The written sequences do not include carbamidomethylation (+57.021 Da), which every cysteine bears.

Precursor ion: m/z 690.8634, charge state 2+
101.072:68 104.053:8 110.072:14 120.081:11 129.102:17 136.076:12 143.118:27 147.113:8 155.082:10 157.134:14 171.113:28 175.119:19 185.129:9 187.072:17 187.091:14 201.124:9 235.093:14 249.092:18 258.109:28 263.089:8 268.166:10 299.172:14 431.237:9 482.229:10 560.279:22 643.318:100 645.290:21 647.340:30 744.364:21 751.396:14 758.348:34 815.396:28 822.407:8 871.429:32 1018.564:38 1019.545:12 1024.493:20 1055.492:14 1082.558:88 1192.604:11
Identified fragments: {"147.113": "y1 +K", "482.229": "y4 +SM[Oxidation]T", "645.290": "y5 +Y", "744.364": "y6 +V", "815.396": "y7 +A", "1082.558": "y10 +PGI", "171.113": "b2 +VA", "299.172": "b3 +Q", "129.102": "y1-H2O", "751.396": "y7-CH4SO", "1018.564": "y10-CH4SO", "1192.604": "y11-H2O", "143.118": "a2", "268.166": "internal PGI", "101.072": "immonium Q", "104.053": "immonium M", "136.076": "immonium Y"}
Sequence: VAQPGIAVYSM[Oxidation]TK, probability 99%
Mods: oxidation on M11
Formula: C61H101N15O19S
Monoisotopic mass: 1379.7119 Da
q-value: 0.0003
Precursor neutral mass: 1379.712 Da
Residues whose order the peaks leave open: V1-A2, P4-I6, S10-T12

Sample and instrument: Organism: Enterobacter cloacae. Experimental condition: strain: ATCC 23355; material: cell lysate; extract: streptavidin enrichment of click-labelled proteins. The proteins underwent trypsin digestion. Data acquired on Q Exactive Plus. These are deconvoluted peaks, so an ion of higher charge, the precursor included, can appear at its 1+ m/z.